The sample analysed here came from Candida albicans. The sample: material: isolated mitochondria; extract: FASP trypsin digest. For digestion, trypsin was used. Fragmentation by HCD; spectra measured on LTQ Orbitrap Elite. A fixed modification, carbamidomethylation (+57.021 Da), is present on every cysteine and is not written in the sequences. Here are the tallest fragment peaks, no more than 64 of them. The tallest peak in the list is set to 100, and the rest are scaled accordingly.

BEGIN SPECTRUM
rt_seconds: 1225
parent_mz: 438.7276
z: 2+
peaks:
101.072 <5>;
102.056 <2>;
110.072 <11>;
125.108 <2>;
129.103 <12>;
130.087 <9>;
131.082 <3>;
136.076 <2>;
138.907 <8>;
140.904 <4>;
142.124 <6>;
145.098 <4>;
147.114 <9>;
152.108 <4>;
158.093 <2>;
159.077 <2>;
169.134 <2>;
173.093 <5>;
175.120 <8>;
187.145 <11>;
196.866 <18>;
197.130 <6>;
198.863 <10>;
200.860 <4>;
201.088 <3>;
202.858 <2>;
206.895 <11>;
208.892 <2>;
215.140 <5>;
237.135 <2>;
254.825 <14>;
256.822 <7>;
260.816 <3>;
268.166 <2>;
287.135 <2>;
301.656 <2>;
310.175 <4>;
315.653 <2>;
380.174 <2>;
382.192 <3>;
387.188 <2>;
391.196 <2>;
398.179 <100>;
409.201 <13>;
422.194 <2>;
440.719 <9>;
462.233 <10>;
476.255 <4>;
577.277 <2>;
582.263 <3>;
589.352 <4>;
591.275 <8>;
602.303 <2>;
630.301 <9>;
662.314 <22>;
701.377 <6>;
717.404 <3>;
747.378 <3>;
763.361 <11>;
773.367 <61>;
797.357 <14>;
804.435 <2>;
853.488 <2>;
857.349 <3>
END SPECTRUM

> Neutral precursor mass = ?
M = (m/z − 1.00728) × 2 = 875.441 Da.

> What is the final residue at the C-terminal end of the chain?
Arginine [R].

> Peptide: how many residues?
8 residues in total.

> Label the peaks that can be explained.
m/z 175.12: y1 +R
m/z 391.20: y3 +SE
m/z 462.23: y4 +A
m/z 591.28: y5 +E
m/z 662.31: y6 +A
m/z 763.36: y7 +T
m/z 215.14: b2 +LT
m/z 158.09: y1-NH3
m/z 287.14: y2-NH3
m/z 197.13: b2-H2O
m/z 268.17: b3-H2O
m/z 187.15: a2
m/z 102.06: immonium E

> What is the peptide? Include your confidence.
LTAEASER
ID confidence: confident
Runners-up: -

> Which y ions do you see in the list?
y1, y3, y4, y5, y6 and y7.

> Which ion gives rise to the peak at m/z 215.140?
Ion: b2. m/z: 215.140. Corresponds to the first 2 residues (LT), charge 1+.